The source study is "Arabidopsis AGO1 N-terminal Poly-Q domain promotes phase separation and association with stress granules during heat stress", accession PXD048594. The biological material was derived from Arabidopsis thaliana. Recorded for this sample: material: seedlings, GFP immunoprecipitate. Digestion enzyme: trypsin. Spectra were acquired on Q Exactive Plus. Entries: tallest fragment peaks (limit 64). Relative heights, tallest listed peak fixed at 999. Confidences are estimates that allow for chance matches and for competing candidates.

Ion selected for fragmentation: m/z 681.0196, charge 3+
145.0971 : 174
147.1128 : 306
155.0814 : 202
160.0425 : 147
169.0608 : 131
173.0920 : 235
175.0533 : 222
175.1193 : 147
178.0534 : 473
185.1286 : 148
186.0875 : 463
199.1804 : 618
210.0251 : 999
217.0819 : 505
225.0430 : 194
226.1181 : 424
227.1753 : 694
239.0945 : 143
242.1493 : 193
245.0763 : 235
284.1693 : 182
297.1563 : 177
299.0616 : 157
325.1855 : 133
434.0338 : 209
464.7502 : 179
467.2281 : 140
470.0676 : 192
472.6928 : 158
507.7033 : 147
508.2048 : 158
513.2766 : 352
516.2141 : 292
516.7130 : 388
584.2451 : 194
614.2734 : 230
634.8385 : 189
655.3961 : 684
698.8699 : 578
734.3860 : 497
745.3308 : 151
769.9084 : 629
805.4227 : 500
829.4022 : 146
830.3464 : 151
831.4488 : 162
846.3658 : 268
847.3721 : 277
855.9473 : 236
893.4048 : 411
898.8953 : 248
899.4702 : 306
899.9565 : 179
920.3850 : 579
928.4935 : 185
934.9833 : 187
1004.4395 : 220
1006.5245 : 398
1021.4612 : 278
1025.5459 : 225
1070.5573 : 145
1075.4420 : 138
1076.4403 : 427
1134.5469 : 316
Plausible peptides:
* ATASTAAAGAPNSSLDPNRLR (near certain, 99%)
Mods: none
Elemental formula: C83H141N29O31
Theoretical neutral mass: 2040.0348 Da
Matched intensity: 29%
Bonds covered: 10 of 20
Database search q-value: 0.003
Observed mass: 2040.037 Da
Order not shown by the fragments: A1-T2, G9-A10, P11-D16, P17-L20
Annotation:
145.0971 : 174 a(2)
147.1128 : 306 unknown
155.0814 : 202 b(2)-H2O
160.0425 : 147 unknown
169.0608 : 131 unknown
173.0920 : 235 b(2)
175.0533 : 222 unknown
175.1193 : 147 y(1)
178.0534 : 473 unknown
185.1286 : 148 unknown
186.0875 : 463 unknown
199.1804 : 618 unknown
210.0251 : 999 unknown
217.0819 : 505 unknown
225.0430 : 194 unknown
226.1181 : 424 b(3)-H2O
227.1753 : 694 unknown
239.0945 : 143 unknown
242.1493 : 193 unknown
245.0763 : 235 unknown
284.1693 : 182 unknown
297.1563 : 177 int AGAP
299.0616 : 157 unknown
325.1855 : 133 unknown
434.0338 : 209 unknown
464.7502 : 179 unknown
467.2281 : 140 unknown
470.0676 : 192 unknown
472.6928 : 158 unknown
507.7033 : 147 unknown
508.2048 : 158 unknown
513.2766 : 352 unknown
516.2141 : 292 unknown
516.7130 : 388 unknown
584.2451 : 194 unknown
614.2734 : 230 int PNSSLD
634.8385 : 189 y(11)++
655.3961 : 684 y(5)
698.8699 : 578 y(13)++
734.3860 : 497 y(14)++
745.3308 : 151 unknown
769.9084 : 629 y(15)++
805.4227 : 500 y(16)++
829.4022 : 146 unknown
830.3464 : 151 unknown
831.4488 : 162 unknown
846.3658 : 268 unknown
847.3721 : 277 unknown
855.9473 : 236 y(17)++
893.4048 : 411 unknown
898.8953 : 248 unknown
899.4702 : 306 y(18)++
899.9565 : 179 unknown
920.3850 : 579 unknown
928.4935 : 185 unknown
934.9833 : 187 y(19)++
1004.4395 : 220 unknown
1006.5245 : 398 unknown
1021.4612 : 278 unknown
1025.5459 : 225 unknown
1070.5573 : 145 unknown
1075.4420 : 138 unknown
1076.4403 : 427 unknown
1134.5469 : 316 unknown